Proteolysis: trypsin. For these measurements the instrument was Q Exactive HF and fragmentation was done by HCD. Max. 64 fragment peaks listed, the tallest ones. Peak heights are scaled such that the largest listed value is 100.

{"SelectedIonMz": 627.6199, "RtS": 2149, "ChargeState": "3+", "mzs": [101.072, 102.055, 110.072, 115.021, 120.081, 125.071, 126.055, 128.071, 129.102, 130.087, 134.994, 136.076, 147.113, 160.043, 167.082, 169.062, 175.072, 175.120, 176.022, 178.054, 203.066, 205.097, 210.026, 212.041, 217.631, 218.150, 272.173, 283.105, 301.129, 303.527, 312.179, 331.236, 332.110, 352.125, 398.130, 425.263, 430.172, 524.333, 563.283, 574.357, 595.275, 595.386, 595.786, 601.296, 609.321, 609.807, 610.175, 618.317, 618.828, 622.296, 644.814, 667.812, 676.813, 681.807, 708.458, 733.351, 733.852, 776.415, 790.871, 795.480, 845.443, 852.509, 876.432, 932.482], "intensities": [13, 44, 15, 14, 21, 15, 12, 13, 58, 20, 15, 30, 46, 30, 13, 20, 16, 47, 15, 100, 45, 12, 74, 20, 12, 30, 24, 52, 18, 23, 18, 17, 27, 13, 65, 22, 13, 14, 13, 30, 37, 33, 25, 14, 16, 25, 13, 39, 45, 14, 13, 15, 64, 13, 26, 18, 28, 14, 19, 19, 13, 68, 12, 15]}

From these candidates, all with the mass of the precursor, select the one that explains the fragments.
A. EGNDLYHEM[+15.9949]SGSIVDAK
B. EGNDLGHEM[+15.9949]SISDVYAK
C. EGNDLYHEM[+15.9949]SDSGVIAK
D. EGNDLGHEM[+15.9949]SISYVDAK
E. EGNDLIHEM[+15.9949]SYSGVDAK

Option C. The matched b and y ions number 7 for A, 5 for B, 9 for C, 5 for D and 5 for E.

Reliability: very high, 99%
Peak labels: {"102.055": "a1", "110.072": "Imm-H", "129.102": "y1-H2O", "130.087": "y1-NH3", "136.076": "Imm-Y", "147.113": "y1", "169.062": "b2-H2O", "218.150": "y2", "283.105": "b3-H2O", "331.236": "y3", "398.130": "b4-H2O", "430.172": "int(YHE)", "563.283": "y11-CH4SO^2", "574.357": "y6", "595.275": "y11^2", "644.814": "y12-CH4SO^2", "667.812": "y12-H2O^2", "676.813": "y12^2", "733.351": "y13^2", "733.852": "y13^2 isotope", "776.415": "y8", "790.871": "y14^2"}